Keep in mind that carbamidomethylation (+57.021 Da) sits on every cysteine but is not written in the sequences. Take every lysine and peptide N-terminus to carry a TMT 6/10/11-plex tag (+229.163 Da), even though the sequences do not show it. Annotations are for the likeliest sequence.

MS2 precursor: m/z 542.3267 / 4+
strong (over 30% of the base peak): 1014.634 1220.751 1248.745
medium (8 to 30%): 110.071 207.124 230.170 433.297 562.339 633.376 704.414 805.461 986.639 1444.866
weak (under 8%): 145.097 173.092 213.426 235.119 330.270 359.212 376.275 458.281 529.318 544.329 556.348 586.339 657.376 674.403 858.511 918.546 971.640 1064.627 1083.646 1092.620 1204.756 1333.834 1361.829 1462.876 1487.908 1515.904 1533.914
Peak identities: 110.071 H immonium, 145.097 int TA-CO, 173.092 int TA, 207.124 int PH-CO, 230.170 whole tag, 235.119 int PH, 359.212 b1+, 376.275 y1+, 433.297 y2+, 458.281 b2+, 529.318 b3+, 544.329 y3-H2O+, 556.348 b7++, 562.339 y3+, 586.339 b4+, 633.376 y4+, 657.376 b5+, 704.414 y5+, 805.461 y6+, 918.546 y7+, 986.639 a6+, 1014.634 b6+, 1083.646 parent++, 1220.751 a8+, 1248.745 b8+, 1333.834 a9+, 1361.829 b9+, 1444.866 b10-H2O+, 1462.876 b10+, 1515.904 b11-H2O+, 1533.914 b11+
Candidate: EVAGAKPHITAAEGK
Probability correct: 0.99
Alternative assignments: none found
Chemical formula: C88[13C]12H167N22[15N]3O27
Share of listed intensity explained: 95%
Cleavages seen: 14 of 14
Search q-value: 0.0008
Protein's organism: Homo sapiens

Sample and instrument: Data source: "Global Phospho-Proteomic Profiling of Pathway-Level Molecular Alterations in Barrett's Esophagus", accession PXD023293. Sample: Homo sapiens. Sample conditions: material: esophageal biopsy; multiplexed: Barrett's esophagus, paired adjacent normal and non-Barrett's control biopsies. The digesting enzyme was trypsin. Which instrument? Q Exactive HF-X. Charge deconvolution was applied to those fragments whose charge was readable.